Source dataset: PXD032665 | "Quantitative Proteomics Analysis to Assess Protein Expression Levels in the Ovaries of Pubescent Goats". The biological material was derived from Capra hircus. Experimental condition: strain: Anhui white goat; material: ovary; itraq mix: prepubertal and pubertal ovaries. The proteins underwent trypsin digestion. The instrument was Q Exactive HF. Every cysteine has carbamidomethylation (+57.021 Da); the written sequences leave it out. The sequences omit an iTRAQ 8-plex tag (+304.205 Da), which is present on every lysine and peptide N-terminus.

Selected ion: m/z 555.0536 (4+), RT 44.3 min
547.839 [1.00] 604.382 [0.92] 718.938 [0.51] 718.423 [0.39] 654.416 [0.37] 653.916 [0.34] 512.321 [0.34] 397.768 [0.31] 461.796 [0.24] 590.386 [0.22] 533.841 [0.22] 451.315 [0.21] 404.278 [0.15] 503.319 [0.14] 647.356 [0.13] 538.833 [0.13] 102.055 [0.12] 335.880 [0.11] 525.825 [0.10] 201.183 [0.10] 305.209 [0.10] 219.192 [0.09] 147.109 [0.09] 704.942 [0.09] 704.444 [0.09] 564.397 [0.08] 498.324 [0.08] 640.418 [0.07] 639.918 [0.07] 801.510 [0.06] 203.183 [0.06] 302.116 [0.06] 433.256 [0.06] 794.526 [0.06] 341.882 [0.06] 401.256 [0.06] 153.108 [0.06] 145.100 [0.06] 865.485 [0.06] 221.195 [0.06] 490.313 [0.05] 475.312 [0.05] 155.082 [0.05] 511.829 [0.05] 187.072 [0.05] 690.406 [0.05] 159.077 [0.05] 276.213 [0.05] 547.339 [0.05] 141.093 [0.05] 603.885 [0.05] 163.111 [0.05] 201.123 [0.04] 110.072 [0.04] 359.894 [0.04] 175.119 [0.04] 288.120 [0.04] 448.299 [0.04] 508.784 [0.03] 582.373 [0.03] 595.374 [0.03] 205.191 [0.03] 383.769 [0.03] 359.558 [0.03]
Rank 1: VAN[Deamidated]GAFTGEISP[Oxidation]GMIK (50%) / VAN[Deamidated]GAFTGEISPGM[Oxidation]IK (20%)
The site of the modification is ambiguous.
Explained peaks for the leading candidate:
- y(1)+, 451.315
- y(2)+, 564.397
- y(5)++, 433.256
- b(1)+, 404.278
- b(2)+, 475.312
- b(4)+, 647.356
- imm E, 102.055
- cleaved tag, 305.209